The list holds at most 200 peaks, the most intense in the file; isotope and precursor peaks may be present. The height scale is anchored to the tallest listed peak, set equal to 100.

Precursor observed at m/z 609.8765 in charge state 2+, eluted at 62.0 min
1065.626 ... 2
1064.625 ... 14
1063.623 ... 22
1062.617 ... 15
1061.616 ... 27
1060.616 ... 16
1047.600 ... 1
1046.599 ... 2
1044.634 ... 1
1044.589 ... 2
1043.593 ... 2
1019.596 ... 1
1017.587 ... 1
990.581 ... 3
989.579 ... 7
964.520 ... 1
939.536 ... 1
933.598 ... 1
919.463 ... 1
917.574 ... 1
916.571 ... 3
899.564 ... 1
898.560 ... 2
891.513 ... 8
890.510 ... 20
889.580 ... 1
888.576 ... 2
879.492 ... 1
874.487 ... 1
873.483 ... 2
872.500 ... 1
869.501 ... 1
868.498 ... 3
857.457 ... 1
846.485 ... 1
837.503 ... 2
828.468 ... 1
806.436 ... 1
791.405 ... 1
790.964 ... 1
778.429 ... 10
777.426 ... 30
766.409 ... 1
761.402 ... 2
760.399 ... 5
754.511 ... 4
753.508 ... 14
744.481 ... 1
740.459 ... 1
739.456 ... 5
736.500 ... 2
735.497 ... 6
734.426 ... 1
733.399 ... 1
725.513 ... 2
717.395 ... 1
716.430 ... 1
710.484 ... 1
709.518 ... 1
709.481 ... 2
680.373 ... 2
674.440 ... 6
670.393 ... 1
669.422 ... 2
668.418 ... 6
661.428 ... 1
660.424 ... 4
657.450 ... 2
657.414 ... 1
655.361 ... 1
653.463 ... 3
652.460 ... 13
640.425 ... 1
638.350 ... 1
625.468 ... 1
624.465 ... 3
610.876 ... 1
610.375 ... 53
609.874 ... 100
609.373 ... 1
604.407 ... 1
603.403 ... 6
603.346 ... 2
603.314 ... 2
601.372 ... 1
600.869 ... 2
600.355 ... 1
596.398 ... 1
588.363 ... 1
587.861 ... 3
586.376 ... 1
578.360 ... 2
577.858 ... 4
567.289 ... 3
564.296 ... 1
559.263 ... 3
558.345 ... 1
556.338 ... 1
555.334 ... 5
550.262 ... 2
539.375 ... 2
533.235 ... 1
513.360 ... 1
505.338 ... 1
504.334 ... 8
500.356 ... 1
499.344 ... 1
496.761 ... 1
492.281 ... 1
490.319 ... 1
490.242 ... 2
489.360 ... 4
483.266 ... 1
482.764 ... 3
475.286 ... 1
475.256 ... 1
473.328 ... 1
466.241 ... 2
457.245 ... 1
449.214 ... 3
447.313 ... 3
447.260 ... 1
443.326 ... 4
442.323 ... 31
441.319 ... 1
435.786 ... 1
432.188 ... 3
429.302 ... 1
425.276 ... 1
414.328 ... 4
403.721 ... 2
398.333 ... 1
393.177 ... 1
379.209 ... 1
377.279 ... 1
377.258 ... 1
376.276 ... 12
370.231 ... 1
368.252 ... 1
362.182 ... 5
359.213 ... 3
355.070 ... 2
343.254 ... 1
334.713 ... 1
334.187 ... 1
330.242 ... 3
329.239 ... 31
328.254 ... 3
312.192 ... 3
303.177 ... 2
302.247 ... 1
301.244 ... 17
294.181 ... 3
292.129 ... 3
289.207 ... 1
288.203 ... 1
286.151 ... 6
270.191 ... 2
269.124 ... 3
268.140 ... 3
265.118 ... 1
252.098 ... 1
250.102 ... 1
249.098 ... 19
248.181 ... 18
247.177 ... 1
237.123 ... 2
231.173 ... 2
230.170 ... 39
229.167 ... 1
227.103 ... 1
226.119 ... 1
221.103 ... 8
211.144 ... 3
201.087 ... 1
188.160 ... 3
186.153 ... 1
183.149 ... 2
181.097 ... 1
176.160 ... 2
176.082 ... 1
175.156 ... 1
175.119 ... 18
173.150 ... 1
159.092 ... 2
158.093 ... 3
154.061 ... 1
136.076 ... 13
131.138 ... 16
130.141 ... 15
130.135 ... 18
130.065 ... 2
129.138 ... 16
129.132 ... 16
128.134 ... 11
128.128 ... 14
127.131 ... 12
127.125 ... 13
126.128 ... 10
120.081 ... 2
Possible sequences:
  [TMT6plex]-VLPLTYQR	99%
Mods: a TMT 6/10/11-plex tag on the N-terminus
Precursor error: +4.1 ppm
Cleavages seen: 7 of 7
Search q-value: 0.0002
Protein: GH15894p (cg2736, Q9W0X1)
Taxon: Drosophila melanogaster
Neutral mass: 1217.738 Da
Marked peaks:
609.874	prec++
610.375	prec++ M+1
230.170	tag ion
329.239	b1
442.323	b2
777.426	y6
890.510	y7
130.135	reporter
175.119	y1
301.244	a1
129.138	reporter
129.132	reporter
131.138	reporter
130.141	reporter
753.508	b5
128.128	reporter
127.125	reporter
136.076	imm(Y)
652.460	b4
127.131	reporter
128.134	reporter
778.429	y6 M+1
126.128	reporter
891.513	y7 M+1
735.497	b5-H2O
286.151	y2-NH3
760.399	y6-NH3
443.326	b2 M+1
754.511	b5 M+1
414.328	a2
624.465	a4
916.571	b6
653.463	b4 M+1
312.192	int. PLT
449.214	y3-NH3
158.093	y1-NH3
292.129	int. YQ
211.144	int. LP
294.181	int. PLT-H2O
567.289	y4
330.242	b1 M+1
725.513	a5
680.373	y5
539.375	b3
183.149	int. LP-CO
600.869	prec-H2O++
303.177	y2
873.483	y7-NH3
237.123	int. TY-CO
466.241	y3
231.173	tag ion M+1
898.560	b6-H2O
888.576	a6
761.402	y6-NH3 M+1
736.500	b5-H2O M+1
550.262	y4-NH3
603.314	int. PLTYQ
302.247	a1 M+1
475.256	int. PLTY
917.574	b6 M+1
872.500	y7-H2O
265.118	int. TY
393.177	int. TYQ
1044.634	b7
610.876	prec++ M+2
601.372	prec-H2O++ M+1
625.468	a4 M+1
425.276	int. LPLT
874.487	y7-NH3 M+1
899.564	b6-H2O M+1
889.580	a6 M+1
Further peaks fit a co-eluting peptide: [TMT6plex]-EPVIAEATQGVGAK[TMT6plex]/3 at m/z 610.02, with y1 376.276, y2 447.313, y3 504.334, b3 555.334, y4 603.403, y5 660.424, b4 668.418, b5 739.456, b6 868.498, b7 939.536

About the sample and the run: Sampled organism(s): Drosophila melanogaster. Sample details: run type: fraction series; strain: w1118; material: thorax (skeletal muscle), male; mixed conditions: age 1 week and 8 weeks; fraction: 11. The digestion used trypsin. The peptide ions were fragmented by HCD; the mass spectrometer was Orbitrap Fusion.